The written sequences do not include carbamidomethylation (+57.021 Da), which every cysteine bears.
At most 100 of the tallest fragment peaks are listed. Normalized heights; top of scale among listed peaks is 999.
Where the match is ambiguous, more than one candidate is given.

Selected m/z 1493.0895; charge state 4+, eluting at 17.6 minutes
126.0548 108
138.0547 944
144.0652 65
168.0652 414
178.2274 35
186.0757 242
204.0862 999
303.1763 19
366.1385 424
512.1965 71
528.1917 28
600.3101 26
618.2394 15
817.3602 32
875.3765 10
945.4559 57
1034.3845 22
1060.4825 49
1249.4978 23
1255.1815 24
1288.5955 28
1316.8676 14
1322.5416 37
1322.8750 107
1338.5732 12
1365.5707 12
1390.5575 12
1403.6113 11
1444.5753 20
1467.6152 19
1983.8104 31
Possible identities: unidentified
Measured neutral mass: 5968.329 Da

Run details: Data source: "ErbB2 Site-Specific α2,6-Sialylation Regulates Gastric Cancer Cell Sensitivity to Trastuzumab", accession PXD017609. The analysed material came from Homo sapiens. The protease used was trypsin. Mass spectrometer: Orbitrap Fusion. Fragmentation method: HCD.